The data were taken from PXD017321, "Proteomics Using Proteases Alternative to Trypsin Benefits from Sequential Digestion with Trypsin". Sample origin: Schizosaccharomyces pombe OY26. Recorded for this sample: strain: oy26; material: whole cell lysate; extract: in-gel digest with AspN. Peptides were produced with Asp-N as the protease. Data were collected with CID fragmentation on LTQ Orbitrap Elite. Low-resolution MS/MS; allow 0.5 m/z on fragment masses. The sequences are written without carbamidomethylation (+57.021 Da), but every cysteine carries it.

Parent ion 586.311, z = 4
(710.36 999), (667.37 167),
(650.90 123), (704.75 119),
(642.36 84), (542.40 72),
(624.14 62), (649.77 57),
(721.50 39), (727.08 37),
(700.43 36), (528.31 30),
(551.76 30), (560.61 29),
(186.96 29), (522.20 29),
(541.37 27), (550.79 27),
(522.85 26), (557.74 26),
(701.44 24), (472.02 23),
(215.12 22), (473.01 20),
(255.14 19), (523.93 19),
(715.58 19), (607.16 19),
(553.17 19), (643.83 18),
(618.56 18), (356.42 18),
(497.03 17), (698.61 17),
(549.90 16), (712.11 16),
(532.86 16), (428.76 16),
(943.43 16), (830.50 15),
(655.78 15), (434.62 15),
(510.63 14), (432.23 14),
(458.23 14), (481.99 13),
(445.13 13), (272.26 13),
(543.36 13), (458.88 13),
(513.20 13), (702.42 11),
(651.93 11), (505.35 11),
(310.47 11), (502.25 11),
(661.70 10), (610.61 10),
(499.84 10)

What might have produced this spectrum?
DVEESRNLVQEPKHRSKKY [0.99]

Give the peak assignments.
b2 at 215.12, y15 3+ at 624.14, y16 3+ at 667.37, y11 2+ at 700.43, y17 3+ at 710.36

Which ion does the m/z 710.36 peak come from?
The peak at m/z 710.36 is assigned to y17 3+, which represents the last 17 residues (EESRNLVQEPKHRSKKY), charge 3+.

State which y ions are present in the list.
y11, y15, y16 and y17.

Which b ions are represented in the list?
b2.

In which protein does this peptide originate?
Meiotically up-regulated gene 35 protein (mug35, O94435), residues 163 to 181.